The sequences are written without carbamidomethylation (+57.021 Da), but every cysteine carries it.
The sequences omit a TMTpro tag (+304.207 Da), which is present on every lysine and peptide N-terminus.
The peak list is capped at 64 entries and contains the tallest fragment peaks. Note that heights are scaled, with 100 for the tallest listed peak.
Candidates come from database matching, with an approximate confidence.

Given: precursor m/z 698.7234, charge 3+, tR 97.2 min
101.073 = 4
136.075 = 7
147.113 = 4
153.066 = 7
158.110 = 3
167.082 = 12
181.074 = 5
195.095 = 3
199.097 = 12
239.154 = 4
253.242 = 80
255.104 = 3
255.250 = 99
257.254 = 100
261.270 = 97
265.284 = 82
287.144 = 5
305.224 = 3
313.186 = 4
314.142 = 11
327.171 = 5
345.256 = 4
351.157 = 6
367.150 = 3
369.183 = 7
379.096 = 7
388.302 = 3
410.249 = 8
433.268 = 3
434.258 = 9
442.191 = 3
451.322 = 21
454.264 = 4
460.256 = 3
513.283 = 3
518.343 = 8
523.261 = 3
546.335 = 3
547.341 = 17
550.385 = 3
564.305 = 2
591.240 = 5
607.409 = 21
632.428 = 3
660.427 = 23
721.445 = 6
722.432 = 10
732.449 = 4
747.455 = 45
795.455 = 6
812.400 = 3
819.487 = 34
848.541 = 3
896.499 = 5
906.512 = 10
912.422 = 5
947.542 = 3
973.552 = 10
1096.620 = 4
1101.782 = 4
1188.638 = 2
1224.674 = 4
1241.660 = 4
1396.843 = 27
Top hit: EILSPESQSPDGVK (prob. 0.99)
Modifications: only the fixed ones
Theoretical neutral mass: 2093.1501 Da
Precursor mass error: -0.8 ppm
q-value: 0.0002
Residues whose order the peaks leave open: P5-E6, S7-Q8
Fragment assignments: 410.249 y5^2; 434.258 b1; 442.191 internal PESQ; 451.322 y1; 547.341 b2; 550.385 y2; 607.409 y3; 632.428 a3; 660.427 b3; 722.432 y4; 747.455 b4; 819.487 y5; 906.512 y6; 973.552 b6; 1188.638 b8

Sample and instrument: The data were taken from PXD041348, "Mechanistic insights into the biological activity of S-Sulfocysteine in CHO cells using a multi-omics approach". The sample derives from Cricetulus griseus. Sample details: run type: fraction series; strain: CHO-K1 GS; material: cells; extract: tryptic peptides, high pH reversed-phase fraction; fraction: fraction 2. Cleaved with trypsin. Spectra were acquired on timsTOF Pro.